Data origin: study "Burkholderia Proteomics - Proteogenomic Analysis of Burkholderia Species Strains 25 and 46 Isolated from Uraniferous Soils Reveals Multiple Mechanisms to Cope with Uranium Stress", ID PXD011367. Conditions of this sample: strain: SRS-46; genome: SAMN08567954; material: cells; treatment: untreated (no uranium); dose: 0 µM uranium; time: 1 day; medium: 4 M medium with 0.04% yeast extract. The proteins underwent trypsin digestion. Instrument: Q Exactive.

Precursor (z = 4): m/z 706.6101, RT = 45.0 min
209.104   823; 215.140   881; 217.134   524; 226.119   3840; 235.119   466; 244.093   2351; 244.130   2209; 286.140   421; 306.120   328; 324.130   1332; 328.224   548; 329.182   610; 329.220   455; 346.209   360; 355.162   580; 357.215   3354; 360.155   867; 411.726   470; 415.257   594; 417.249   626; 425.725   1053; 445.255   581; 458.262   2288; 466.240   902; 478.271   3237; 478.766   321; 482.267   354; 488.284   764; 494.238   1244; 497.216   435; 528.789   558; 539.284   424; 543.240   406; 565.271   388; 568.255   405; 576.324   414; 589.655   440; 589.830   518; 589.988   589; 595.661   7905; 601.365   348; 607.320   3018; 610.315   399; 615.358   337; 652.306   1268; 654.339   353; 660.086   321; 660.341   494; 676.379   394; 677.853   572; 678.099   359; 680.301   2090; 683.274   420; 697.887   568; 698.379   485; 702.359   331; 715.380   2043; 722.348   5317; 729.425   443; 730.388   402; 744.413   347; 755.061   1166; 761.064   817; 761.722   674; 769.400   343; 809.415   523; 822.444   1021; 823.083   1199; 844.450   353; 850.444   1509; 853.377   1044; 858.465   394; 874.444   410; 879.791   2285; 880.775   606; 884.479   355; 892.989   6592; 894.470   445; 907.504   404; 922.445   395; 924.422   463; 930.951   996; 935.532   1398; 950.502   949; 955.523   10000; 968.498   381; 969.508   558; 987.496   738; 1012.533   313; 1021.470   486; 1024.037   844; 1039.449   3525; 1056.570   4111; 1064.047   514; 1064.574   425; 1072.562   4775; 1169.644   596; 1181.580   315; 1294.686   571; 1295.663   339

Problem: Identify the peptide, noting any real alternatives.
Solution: DAGIDAHPFDPAERPLASLKDEGFVR
Estimated probability: 99%

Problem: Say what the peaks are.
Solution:
| m/z | ion |
|---|---|
| 209.104 | int. AH |
| 235.119 | int. HP |
| 244.093 | b3 |
| 244.130 | int. KD |
| 286.140 | int. GID |
| 324.130 | int. DAH |
| 329.220 | int. SLK |
| 357.215 | int. LKD |
| 360.155 | int. PFD |
| 425.725 | y7(2+) |
| 482.267 | y8(2+) |
| 497.216 | int. HPFD |
| 543.240 | b6 |
| 595.661 | y16(3+) |
| 607.320 | y5 |
| 652.306 | a7 |
| 677.853 | y25(4+) |
| 678.099 | y25(4+) 13C |
| 680.301 | b7 |
| 715.380 | y19(3+) |
| 722.348 | y6 |
| 761.064 | y20(3+) |
| 823.083 | y22(3+) |
| 850.444 | y7 |
| 879.791 | y24(3+) |
| 884.479 | y16-NH3(2+) |
| 892.989 | y16(2+) |
| 924.422 | b9 |
| 930.951 | b18(2+) |
| 950.502 | y17(2+) |
| 987.496 | b19(2+) |
| 1024.037 | y18(2+) |
| 1039.449 | b10 |
| 1064.047 | y19-NH3(2+) |
| 1072.562 | y19(2+) |